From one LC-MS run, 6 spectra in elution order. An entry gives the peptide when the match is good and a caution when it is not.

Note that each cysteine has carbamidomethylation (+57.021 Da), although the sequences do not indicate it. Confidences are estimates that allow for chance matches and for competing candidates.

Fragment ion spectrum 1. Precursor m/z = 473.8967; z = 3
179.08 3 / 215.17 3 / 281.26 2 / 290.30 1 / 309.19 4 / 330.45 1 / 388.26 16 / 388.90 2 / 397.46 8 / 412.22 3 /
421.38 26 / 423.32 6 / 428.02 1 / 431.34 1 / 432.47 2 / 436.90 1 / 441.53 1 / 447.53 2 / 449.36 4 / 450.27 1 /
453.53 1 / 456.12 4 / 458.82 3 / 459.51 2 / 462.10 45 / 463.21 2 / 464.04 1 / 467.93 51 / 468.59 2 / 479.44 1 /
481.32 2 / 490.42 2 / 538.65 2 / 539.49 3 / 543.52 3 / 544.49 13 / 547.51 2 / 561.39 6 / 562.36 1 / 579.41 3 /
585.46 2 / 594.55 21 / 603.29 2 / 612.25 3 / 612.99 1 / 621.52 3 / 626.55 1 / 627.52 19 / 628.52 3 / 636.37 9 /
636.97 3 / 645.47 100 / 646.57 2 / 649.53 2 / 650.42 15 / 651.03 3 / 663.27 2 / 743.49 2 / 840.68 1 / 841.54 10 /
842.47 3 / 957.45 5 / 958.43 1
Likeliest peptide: unknown
Neutral mass: 1418.668 Da

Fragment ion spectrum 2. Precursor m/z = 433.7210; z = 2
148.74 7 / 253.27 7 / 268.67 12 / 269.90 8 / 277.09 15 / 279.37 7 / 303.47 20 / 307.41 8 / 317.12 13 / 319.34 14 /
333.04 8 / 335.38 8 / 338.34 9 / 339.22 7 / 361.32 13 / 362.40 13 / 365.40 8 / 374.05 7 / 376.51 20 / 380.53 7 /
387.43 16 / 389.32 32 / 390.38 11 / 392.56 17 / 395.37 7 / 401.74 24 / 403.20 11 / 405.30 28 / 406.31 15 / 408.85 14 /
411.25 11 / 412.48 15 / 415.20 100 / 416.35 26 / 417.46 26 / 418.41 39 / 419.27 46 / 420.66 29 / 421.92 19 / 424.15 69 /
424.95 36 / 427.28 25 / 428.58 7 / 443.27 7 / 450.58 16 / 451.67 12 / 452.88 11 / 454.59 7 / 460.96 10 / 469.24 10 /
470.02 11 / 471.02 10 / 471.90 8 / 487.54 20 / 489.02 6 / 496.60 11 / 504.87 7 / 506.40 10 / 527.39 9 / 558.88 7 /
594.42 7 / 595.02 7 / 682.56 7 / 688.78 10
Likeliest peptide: no confident match
Neutral mass: 865.427 Da

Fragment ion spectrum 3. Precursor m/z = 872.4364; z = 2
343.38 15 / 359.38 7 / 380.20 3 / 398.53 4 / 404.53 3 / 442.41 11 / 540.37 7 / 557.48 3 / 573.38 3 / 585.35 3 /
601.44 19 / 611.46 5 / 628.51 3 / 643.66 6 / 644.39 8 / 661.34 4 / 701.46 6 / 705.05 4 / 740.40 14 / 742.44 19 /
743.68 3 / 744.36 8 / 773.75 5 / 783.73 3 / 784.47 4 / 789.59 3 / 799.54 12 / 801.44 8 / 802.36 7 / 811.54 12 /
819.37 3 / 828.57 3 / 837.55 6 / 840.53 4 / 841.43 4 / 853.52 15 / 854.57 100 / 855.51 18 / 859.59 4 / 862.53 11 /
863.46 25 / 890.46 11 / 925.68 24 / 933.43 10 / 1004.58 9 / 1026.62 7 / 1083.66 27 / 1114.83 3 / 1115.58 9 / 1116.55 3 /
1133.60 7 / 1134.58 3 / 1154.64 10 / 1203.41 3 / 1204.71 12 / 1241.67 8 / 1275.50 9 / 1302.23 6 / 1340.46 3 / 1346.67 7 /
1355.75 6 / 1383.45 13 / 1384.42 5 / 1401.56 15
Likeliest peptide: IFHAAAEAGSFTHAADK
Certainty: fairly high
Could also be: FVAANSAGTAPEADVPAR (very low)
Explained intensity: 28%
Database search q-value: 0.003
Neutral mass: 1742.858 Da
Order taken from the database: I1-F2, G9-S10, F11-D16
Matched peaks (first sequence):
m/z 380.20: b3-18
m/z 540.37: b5
m/z 611.46: b6
m/z 740.40: b7
m/z 742.44: y15^2+
m/z 789.59: y7
m/z 799.54: b16^2+
m/z 811.54: b8
m/z 840.53: a9
m/z 859.59: y8-17
m/z 863.46: precursor-18^2+
m/z 933.43: y9
m/z 1004.58: y10
m/z 1115.58: y11-18
m/z 1133.60: y11
m/z 1134.58: y11 13C
m/z 1204.71: y12
m/z 1275.50: y13
m/z 1346.67: y14

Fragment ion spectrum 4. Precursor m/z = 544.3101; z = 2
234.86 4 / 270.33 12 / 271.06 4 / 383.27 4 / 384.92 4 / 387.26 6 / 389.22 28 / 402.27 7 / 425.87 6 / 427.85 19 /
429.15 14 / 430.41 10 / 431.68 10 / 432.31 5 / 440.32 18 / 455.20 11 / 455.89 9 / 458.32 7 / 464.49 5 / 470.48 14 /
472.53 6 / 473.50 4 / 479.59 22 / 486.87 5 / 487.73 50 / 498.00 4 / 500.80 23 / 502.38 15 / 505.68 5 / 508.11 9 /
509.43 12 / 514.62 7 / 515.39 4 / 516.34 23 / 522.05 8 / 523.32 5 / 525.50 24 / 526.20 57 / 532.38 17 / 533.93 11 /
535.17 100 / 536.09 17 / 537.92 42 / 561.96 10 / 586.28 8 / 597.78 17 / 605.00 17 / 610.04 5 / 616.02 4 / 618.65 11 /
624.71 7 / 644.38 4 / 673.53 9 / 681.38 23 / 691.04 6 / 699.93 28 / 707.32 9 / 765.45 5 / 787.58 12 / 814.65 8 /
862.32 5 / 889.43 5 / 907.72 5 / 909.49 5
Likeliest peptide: unidentified
Neutral mass: 1086.606 Da

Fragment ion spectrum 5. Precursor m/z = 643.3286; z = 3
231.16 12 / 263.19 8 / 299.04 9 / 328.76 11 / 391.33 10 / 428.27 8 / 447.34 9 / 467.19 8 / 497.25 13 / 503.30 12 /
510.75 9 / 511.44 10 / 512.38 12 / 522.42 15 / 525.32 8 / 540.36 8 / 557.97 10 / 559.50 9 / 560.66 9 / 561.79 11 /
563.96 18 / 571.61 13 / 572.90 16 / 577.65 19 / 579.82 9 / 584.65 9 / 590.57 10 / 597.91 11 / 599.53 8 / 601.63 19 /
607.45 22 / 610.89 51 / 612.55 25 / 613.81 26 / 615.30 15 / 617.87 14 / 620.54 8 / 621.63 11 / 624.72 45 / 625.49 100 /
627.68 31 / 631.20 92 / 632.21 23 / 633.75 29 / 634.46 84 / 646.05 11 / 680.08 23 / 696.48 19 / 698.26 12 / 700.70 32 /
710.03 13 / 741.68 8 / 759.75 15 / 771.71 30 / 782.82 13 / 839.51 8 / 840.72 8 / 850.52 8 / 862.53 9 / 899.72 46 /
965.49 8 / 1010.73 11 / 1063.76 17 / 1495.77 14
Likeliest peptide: unidentified
Neutral mass: 1926.964 Da

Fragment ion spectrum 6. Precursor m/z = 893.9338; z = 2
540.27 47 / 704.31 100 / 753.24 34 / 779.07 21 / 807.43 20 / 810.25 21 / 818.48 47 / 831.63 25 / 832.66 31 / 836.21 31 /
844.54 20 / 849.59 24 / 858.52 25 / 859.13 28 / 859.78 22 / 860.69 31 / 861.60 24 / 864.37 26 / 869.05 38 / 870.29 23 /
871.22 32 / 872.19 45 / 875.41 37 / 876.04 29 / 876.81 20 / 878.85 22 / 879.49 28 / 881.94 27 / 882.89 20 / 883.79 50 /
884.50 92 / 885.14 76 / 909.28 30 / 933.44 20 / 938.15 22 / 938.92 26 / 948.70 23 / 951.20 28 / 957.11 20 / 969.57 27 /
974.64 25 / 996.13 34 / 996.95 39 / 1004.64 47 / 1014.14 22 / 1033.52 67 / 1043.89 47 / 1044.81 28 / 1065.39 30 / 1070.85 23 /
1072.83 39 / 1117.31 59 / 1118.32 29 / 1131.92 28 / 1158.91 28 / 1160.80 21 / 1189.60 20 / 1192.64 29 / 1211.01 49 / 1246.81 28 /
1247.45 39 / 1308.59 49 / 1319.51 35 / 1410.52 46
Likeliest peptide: no reliable match
Neutral mass: 1785.853 Da

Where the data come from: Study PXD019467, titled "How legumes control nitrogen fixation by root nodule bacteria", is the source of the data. The biological source of the sample is Rhizobium johnstonii 3841. Conditions of this sample: strain: 3841; material: bacterial cells (nodule bacteroids mixed with free-living cells); mix: unlabelled pea nodule bacteroids vs 15N-labelled free-living cells (AMS with succinate). Digest: trypsin. Which instrument and fragmentation? LTQ Orbitrap and CID. Expect fragment mass errors of up to 0.5 m/z.